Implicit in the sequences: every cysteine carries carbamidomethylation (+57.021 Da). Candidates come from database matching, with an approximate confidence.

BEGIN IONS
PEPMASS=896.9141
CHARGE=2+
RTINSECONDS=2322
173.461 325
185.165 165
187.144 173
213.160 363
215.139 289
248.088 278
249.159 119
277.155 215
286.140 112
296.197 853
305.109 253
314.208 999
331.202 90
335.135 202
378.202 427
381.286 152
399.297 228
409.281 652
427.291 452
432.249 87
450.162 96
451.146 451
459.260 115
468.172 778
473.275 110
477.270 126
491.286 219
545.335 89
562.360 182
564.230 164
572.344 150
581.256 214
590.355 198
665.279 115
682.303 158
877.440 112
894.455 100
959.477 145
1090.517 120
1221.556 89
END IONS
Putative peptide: IGDANTMMAEGGIQAADK
ID confidence: 60%
Peak annotations: b(3)+ (286.14); y(10)+ (959.48); y(11)+ (1090.52); y(12)+ (1221.56)

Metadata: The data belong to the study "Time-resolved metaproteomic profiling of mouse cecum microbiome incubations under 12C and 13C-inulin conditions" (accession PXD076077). The digesting enzyme was trypsin. Acquisition details: instrument Orbitrap Fusion, fragmentation HCD.